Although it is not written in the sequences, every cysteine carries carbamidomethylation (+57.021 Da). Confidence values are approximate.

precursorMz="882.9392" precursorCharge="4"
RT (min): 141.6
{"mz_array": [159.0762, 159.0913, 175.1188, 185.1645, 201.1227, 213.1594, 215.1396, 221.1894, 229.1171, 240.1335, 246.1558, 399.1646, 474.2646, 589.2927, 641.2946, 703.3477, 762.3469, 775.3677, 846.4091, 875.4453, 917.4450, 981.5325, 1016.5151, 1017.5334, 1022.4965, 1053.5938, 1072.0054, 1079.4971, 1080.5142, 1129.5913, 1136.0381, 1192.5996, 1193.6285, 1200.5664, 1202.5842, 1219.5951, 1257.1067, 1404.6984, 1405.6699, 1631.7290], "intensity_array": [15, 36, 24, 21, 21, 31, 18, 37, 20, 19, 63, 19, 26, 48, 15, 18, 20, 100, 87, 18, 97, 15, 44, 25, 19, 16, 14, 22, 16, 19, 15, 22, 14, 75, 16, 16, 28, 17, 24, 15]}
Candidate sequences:
1. GTVDVSGLMHEDIGGYKPWDIEIVAAWDIDAR [90%]
Molecular formula: C158H238N40O50S
Backbone bonds with an ion: 13 of 31
From protein: Myo-inositol-1-phosphate synthase GAPDH-like domain-containing protein (aq_1763, O67641)
Observed mass: 3527.728 Da
Stretches of unproven order: G1-T2, V3-Y16, K17-D20, I29-D30
What each peak is:
b2+ 159.0762
imm W 159.0913
y1+ 175.1188
int. IV-CO 185.1645
int. TV 201.1227
int. IV 213.1594
int. DI 229.1171
b3-H2O+ 240.1335
y2+ 246.1558
int. PWD 399.1646
y4+ 474.2646
y5+ 589.2927
int. PWDIE 641.2946
y6+ 775.3677
y7+ 846.4091
y8+ 917.4450
y9+ 1016.5151
b20++ 1079.4971
y10+ 1129.5913
b21++ 1136.0381
b22++ 1200.5664
b23++ 1257.1067
b16+ 1631.7290

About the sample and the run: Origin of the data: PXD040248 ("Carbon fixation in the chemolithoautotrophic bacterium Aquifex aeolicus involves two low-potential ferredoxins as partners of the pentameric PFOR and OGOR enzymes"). Biological source: Aquifex aeolicus. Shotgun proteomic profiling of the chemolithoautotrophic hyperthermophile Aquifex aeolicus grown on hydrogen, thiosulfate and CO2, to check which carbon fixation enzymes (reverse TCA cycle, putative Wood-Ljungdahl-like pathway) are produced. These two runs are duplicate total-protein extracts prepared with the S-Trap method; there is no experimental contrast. Sample details: strain: VF5; material: cells; medium: SME mineral medium with H2/CO2 and thiosulfate; time: late exponential phase; extract: soluble fraction. The proteins had been digested by trypsin. Acquisition details: instrument Q Exactive, fragmentation HCD.